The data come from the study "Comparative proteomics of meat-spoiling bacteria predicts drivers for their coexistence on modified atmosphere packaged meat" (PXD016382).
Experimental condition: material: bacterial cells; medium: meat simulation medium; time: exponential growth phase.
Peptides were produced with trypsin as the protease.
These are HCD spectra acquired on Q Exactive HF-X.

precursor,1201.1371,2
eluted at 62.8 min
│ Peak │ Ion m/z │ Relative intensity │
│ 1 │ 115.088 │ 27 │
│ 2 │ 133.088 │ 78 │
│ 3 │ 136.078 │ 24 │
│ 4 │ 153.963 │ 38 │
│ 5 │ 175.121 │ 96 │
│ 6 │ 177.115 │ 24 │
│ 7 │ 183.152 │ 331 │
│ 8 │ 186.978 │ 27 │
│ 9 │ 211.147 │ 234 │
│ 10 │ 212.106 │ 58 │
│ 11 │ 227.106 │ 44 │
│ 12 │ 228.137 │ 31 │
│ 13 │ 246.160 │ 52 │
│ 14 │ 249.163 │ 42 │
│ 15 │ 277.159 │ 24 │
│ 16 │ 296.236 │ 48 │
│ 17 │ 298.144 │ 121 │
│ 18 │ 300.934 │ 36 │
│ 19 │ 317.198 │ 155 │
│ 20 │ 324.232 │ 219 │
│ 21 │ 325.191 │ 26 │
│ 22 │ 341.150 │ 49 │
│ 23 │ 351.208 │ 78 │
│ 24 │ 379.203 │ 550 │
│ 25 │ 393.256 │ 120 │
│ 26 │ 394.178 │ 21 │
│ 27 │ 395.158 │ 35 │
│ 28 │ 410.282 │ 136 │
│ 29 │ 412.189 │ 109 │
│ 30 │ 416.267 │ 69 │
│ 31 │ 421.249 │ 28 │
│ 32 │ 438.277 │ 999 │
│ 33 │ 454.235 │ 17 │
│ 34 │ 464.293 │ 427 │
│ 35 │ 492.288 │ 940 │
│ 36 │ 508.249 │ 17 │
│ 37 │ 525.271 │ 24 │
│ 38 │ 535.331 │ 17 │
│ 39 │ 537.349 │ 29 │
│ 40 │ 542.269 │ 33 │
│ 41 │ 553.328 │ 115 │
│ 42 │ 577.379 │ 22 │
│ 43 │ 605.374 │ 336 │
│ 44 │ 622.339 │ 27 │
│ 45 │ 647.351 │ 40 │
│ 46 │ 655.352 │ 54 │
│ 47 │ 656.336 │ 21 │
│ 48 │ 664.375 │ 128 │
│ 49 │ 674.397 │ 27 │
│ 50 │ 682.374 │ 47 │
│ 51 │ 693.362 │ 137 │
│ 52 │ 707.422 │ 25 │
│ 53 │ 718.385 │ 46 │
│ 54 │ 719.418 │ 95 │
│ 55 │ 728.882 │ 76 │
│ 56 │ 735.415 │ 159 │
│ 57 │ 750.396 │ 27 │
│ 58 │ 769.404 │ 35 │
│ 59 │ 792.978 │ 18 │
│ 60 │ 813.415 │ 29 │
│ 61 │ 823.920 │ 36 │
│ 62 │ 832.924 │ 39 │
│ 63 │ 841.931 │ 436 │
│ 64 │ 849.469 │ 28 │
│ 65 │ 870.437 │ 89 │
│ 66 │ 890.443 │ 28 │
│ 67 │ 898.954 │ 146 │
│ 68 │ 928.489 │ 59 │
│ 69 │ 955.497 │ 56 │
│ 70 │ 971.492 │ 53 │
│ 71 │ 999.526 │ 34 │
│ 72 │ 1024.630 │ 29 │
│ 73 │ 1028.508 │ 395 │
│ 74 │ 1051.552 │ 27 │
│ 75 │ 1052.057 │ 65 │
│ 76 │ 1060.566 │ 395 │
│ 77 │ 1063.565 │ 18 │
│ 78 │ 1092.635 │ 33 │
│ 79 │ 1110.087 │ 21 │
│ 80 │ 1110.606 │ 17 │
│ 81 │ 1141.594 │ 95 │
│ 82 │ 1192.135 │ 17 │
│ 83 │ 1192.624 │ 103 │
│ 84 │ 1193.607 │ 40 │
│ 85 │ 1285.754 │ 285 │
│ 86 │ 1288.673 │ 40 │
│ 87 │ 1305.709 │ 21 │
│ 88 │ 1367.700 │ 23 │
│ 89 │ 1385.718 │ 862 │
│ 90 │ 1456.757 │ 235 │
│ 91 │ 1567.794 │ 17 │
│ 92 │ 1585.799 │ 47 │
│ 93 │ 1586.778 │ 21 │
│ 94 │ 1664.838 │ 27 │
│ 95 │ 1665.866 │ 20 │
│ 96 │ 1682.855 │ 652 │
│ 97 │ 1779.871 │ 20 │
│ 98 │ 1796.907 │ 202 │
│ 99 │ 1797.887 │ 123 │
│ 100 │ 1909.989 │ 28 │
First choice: [Gln->pyro-Glu]-QAVPLLNPEAPFIGTGMEHVAAR, probability 99%
PTMs: cyclisation to pyroglutamate on the N-terminus; Elemental formula: C108H169N29O31S; Calculated monoisotopic mass: 2400.2260 Da; Precursor error: +14.0 ppm; Stretches of unproven order: Q1-V3
Annotated peaks: {"y1": 175.121, "y2": 246.160, "y3": 317.198, "y4": 416.267, "y5": 553.328, "y6": 682.374, "y7": 813.415, "y8": 870.437, "y9": 971.492, "y10": 1028.508, "y11": 1141.594, "y12": 1288.673, "y13": 1385.718, "y13^2": 693.362, "y14": 1456.757, "y14^2": 728.882, "y15": 1585.799, "y16": 1682.855, "y16^2": 841.931, "y17": 1796.907, "y17^2": 898.954, "y18": 1909.989, "y18^2": 955.497, "y20^2": 1060.566, "b4": 379.203, "b5": 492.288, "b6": 605.374, "b7": 719.418, "y13-18": 1367.700, "y15-18": 1567.794, "y16-18": 1664.838, "y16-18^2": 832.924, "y17-17": 1779.871, "y17-17^2": 890.443, "y20-18^2": 1051.552, "y20-17^2": 1052.057, "b9-17": 928.489, "b10-17": 999.526, "a4": 351.208, "a5": 464.293, "a6": 577.379, "parent-18^2": 1192.135, "parent-17^2": 1192.624, "int. PL-28": 183.152, "int. PL": 211.147, "int. NP": 212.106, "int. PE": 227.106, "int. LN": 228.137, "int. PEA": 298.144, "int. PLL": 324.232, "int. LNP": 325.191, "int. NPE": 341.150, "int. NPEA": 412.189, "int. PLLN": 438.277, "int. LNPE": 454.235, "int. PLLNP": 535.331, "int. PEAPF": 542.269, "int. PEAPFI": 655.352, "int. PLLNPE": 664.375}